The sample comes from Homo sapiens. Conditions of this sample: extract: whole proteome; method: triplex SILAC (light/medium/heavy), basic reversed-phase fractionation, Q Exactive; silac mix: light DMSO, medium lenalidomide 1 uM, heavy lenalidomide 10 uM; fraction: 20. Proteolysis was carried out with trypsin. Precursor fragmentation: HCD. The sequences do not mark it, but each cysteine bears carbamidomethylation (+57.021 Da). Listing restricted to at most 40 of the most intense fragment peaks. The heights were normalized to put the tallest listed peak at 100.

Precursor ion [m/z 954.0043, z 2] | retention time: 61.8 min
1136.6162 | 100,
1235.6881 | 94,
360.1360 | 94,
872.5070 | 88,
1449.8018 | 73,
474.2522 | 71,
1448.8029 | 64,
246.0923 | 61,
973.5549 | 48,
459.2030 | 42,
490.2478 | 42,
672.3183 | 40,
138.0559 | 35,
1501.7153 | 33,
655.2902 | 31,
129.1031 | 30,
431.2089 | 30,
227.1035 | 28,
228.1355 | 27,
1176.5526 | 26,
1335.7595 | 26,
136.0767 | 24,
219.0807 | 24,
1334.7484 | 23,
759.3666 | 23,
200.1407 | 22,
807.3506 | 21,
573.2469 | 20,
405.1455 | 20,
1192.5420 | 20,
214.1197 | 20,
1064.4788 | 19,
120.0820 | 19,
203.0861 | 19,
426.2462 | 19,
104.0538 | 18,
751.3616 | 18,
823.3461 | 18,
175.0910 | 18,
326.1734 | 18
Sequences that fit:
1. MNNVNVVYTPWSNLKK [almost certain, 99%]
Modifications: none | Theoretical neutral mass: 1905.9771 Da | Error: +8.9 ppm | From protein: Coiled-coil domain-containing protein 25 (CCDC25, Q86WR0) | Position in protein: 85-100 | Taxon: Homo sapiens | Measured neutral mass: 1905.994 Da | Stretches of unproven order: M1-N2, P10-K16
Annotation: imm(M) = 104.05, y1-18 = 129.10, imm(Y) = 136.08, int(NL-28) = 200.14, int(NV) = 214.12, int(NL) = 228.14, b2 = 246.09, b3 = 360.14, a4 = 431.21, b4 = 459.20, b5 = 573.25, b6-17 = 655.29, b6 = 672.32, y7 = 872.51, y8 = 973.55, y9 = 1136.62, y10 = 1235.69, y11 = 1334.75, y11 13C = 1335.76, y12 = 1448.80, y12 13C = 1449.80, b13-18 = 1501.72